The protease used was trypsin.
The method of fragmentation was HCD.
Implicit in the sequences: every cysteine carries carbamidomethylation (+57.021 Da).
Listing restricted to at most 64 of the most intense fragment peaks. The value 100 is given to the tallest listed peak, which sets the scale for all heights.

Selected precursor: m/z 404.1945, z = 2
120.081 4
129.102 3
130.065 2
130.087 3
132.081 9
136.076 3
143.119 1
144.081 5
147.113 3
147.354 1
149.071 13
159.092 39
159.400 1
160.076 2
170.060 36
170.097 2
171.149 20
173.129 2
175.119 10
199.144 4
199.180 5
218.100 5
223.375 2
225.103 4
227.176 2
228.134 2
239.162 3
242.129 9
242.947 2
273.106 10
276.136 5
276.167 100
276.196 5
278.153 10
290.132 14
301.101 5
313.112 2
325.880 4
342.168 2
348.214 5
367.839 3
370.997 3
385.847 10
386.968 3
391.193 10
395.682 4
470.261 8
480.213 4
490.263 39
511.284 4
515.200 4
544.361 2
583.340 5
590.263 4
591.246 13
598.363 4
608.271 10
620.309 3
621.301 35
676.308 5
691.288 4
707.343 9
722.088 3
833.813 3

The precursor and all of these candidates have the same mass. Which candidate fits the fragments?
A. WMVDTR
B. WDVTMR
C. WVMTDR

Best fit: A

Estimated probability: 99%
Peak labels:
- y1, 175.119
- y2, 276.167
- y3, 391.193
- y4, 490.263
- y5, 621.301
- a2, 290.132
- prec-NH3(2+), 395.682
- imm. W, 159.092